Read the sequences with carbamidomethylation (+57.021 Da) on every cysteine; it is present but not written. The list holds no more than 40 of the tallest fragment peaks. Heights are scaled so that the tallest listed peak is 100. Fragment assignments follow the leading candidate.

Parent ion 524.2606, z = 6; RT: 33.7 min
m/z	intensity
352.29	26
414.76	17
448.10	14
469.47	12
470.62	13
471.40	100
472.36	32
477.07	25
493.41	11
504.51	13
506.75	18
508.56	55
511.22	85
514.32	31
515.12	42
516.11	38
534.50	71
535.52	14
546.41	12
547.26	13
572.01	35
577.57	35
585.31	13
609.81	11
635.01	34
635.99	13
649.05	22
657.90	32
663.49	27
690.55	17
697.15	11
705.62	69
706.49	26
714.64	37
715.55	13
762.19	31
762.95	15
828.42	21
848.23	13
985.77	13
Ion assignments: 471.40 = y7^2; 534.50 = y13^3; 714.64 = y5 or b12^2; 577.57 = y9^2; 572.01 = b15^3 or y14^3; 635.01 = y10^2; 657.90 = b11^2; 762.19 = b13-H2O^2; 828.42 = y6; 414.76 = y6^2; 585.31 = y4; 848.23 = b15-H2O^2; 985.77 = b17-H2O^2; 546.41 = a5; 609.81 = y15^3
Proposed sequence: EPLPHLHFDVELLGDCDVIINELCHR - 99%
Monoisotopic mass: 3139.5219 Da | Precursor error: -0.6 ppm | Bonds covered: 7 of 25 | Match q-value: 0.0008 | Observed mass: 3139.520 Da

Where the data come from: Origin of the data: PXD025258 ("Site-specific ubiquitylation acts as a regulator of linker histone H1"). The study makes linker histone H1.2 carrying ubiquitin at defined lysines (K17, K64, K206) by click chemistry. It maps the ubiquitin-dependent interactome in HEK 293T lysate by affinity purification-MS and checks the products by intact-mass and peptide MS. The one deposited run is an intact-mass measurement on a micrOTOF II. Recorded for this sample: method: intact protein mass, micrOTOF II ESI-TOF. Proteins were digested with trypsin. Tandem mass spectra were obtained by CID. The fragment scans are low resolution (about ±0.5 m/z).